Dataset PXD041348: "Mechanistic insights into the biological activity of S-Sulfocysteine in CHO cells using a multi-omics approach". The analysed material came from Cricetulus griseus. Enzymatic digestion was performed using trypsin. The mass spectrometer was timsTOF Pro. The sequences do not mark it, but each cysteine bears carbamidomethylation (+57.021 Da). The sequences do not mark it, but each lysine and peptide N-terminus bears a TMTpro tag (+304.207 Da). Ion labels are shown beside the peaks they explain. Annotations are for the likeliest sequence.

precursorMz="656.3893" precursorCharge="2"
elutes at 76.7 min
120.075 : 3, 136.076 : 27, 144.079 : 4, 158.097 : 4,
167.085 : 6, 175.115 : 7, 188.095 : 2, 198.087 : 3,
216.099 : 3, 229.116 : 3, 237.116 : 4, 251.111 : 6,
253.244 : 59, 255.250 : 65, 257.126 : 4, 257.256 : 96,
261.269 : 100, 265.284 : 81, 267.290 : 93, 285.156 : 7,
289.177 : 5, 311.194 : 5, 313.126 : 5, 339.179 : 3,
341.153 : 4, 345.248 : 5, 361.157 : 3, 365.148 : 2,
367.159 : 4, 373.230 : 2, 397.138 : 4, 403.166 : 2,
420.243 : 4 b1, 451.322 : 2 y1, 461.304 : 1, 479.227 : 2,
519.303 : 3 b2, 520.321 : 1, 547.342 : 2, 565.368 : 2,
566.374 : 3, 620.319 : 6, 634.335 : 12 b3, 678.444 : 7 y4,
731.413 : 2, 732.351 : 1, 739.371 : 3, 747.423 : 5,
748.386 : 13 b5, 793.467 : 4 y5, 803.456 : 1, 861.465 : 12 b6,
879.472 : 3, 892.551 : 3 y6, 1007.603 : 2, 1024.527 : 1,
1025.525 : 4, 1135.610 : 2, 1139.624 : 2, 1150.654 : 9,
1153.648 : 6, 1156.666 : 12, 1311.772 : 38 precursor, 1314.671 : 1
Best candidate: DVDGGLK - about even
Measured neutral mass: 1310.764 Da